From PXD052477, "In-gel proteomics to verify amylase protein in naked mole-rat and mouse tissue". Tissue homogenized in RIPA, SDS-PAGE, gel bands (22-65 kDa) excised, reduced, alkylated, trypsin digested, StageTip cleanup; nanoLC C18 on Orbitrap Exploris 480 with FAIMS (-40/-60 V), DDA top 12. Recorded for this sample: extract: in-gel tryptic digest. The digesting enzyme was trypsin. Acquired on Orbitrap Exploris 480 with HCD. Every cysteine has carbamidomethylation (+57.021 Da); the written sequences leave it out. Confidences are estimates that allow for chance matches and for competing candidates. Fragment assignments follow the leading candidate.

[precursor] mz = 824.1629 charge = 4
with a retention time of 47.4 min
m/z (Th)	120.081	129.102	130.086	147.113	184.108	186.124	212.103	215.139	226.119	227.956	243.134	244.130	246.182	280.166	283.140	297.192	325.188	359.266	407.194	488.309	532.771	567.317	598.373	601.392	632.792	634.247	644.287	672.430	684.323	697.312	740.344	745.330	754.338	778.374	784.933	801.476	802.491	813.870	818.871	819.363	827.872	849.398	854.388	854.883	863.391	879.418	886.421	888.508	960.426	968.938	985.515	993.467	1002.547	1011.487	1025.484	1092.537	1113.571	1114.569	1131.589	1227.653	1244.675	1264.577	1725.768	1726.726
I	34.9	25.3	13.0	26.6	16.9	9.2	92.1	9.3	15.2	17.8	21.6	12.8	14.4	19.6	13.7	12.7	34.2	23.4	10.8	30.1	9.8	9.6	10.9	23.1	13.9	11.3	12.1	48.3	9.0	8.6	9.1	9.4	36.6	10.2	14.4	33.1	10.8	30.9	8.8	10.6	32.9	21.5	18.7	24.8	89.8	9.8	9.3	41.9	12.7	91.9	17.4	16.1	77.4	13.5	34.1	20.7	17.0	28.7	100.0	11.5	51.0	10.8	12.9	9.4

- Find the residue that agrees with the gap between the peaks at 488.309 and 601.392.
  Gap: 113.083 | Match: leucine or isoleucine (L/I) | Residue mass: 113.084

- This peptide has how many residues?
  The peptide has 31 residues.

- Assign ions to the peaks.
  - imm. F, 120.081
- y_1-H2O, 129.102
- y_1-NH3, 130.086
- y_1, 147.113
- int(PN-CO), 184.108
- int(GK), 186.124
- int(PN), 212.103
- int(LE-CO), 215.139
- b_2-H2O, 226.119
- int(LE), 243.134
- b_2, 244.130
- y_2, 246.182
- int(APN), 283.140
- int(PNI), 325.188
- y_3, 359.266
- b_3, 407.194
- y_4, 488.309
- int(PNILE), 567.317
- y_5, 601.392
- b_12²⁺, 632.792
- y_6, 672.430
- b_13²⁺, 697.312
- b_15-H2O²⁺, 745.330
- b_15²⁺, 754.338
- b_7, 778.374
- y_14²⁺, 784.933
- y_7, 801.476
- b_16-H2O²⁺, 818.871
- b_16-NH3²⁺, 819.363
- b_16²⁺, 827.872
- b_17-H2O²⁺, 854.388
- b_17-NH3²⁺, 854.883
- b_17²⁺, 863.391
- b_8, 879.418
- y_8, 888.508
- b_19-NH3²⁺, 960.426
- b_19²⁺, 968.938
- y_9-NH3, 985.515
- b_9, 993.467
- y_9, 1002.547
- b_20²⁺, 1025.484
- b_10, 1092.537
- y_10-H2O, 1113.571
- y_10-NH3, 1114.569
- y_10, 1131.589
- y_11-NH3, 1227.653
- y_11, 1244.675
- b_12, 1264.577
- b_17, 1725.768

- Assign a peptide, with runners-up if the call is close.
  DKYGKDATNVGDEGGFAPNILENSEALELVK, probability 99%